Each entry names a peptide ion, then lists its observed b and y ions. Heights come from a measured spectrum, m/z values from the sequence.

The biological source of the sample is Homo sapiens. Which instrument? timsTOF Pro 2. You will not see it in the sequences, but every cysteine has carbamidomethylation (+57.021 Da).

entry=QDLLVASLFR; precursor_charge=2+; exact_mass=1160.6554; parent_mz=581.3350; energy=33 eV
mass/charge;Intensity (%);Annotation
692.409;100;y6
357.177;71;b3
593.341;66;y5
805.493;66;y7
244.093;63;b2
470.261;57;b4
435.271;56;y3
918.577;47;y8
522.303;38;y4
1033.604;36;y9
322.187;26;y2
END

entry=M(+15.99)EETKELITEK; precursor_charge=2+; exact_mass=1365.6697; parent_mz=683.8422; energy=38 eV
mass/charge;Intensity (%);Annotation
406.128;100;b3
603.371;85;y5
764.313;61;b6
990.481;61;b8
732.414;58;y6
635.271;57;b5
1219.642;57;y10
490.287;55;y4
860.509;55;y7
1091.529;50;b9
276.155;45;y2
961.556;44;y8
377.203;42;y3
507.176;42;b4
1090.599;36;y9
877.397;26;b7
1220.572;19;b10
END

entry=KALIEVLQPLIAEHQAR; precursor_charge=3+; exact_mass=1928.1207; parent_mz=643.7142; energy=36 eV
mass/charge;Intensity (%);Annotation
711.353;100;y6
356.180;90;y6++
496.811;88;b9++
448.284;83;b8++
687.896;72;y12++
824.437;67;y7
517.791;66;y9++
511.274;65;y4
654.419;63;b6
937.521;57;y8
1034.574;51;y9
1275.717;49;y11
640.316;46;y5
901.020;46;y16++
767.503;45;b7
895.561;44;b8
752.418;42;y13++
555.350;39;b5
374.215;36;y3
256.140;35;y4++
1162.633;28;y10
1374.785;28;y12
1105.698;25;b10
1218.782;7;b11
END

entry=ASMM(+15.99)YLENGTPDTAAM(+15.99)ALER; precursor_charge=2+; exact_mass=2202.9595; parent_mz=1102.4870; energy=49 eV
mass/charge;Intensity (%);Annotation
1090.520;100;y10
713.300;92;b6
706.355;67;y6
417.246;66;y3
993.467;63;y9
304.162;62;y2
1013.407;60;b9
1248.589;60;y12
1362.632;59;y13
1114.454;55;b10
437.152;53;b4
1491.674;30;y14
1191.567;11;y11
END

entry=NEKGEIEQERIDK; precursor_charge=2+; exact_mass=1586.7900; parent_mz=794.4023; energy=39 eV
mass/charge;Intensity (%);Annotation
1344.712;100;y11
1030.553;84;y8
1216.617;59;y10
531.325;50;y4
671.336;39;b6
1057.480;37;b9
1441.692;36;b12
558.252;34;b5
917.469;28;y7
788.426;26;y6
END

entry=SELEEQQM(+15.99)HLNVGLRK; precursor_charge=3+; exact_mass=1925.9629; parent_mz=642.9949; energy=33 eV
mass/charge;Intensity (%);Annotation
799.409;100;y13++
716.310;81;b6
920.473;80;y15++
217.082;76;b2
734.888;67;y12++
473.319;65;y4
606.338;64;y10++
855.951;60;y14++
459.209;58;b4
799.515;56;y7
542.308;52;y9++
936.574;48;y8
330.166;47;b3
686.431;47;y6
670.367;36;y11++
572.388;30;y5
END

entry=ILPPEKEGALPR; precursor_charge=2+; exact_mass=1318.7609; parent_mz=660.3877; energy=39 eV
mass/charge;Intensity (%);Annotation
1093.600;100;y10
642.357;88;y6
899.495;78;y8
456.293;73;y4
513.314;68;y5
996.547;64;y9
770.452;56;y7
1048.604;43;b10
END

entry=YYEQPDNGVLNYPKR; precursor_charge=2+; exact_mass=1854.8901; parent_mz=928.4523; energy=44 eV
mass/charge;Intensity (%);Annotation
790.457;100;y6
400.267;81;y3
681.288;69;b5
456.177;68;b3
677.373;68;y5
946.547;64;y8
584.235;58;b4
889.525;56;y7
796.315;10;b6
END

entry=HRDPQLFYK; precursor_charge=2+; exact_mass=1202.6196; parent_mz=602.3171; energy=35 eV
mass/charge;Intensity (%);Annotation
894.458;100;b7
310.176;78;y2
747.390;71;b6
409.194;67;b3
634.306;65;b5
457.245;61;y3
1057.521;50;b8
1066.568;40;y8
570.329;35;y4
795.440;22;y6
END

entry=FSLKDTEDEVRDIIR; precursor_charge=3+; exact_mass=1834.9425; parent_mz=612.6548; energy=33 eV
mass/charge;Intensity (%);Annotation
718.339;100;b12++
680.839;89;y11++
450.767;75;y7++
591.314;66;b5
744.886;64;y12++
508.280;64;y8++
623.325;54;y10++
801.428;54;y13++
386.245;40;y6++
1065.474;38;b9
844.944;34;y14++
821.404;31;b7
936.431;22;b8
1548.754;7;b13
END

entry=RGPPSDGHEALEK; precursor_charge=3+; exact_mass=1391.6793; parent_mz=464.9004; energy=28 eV
mass/charge;Intensity (%);Annotation
402.691;100;b8++
667.316;89;b7
985.458;77;y9
311.183;70;b3
502.731;64;b10++
610.294;63;b6
589.319;55;y5
559.273;48;b11++
590.286;45;y11++
495.267;41;b5
804.375;35;b8
END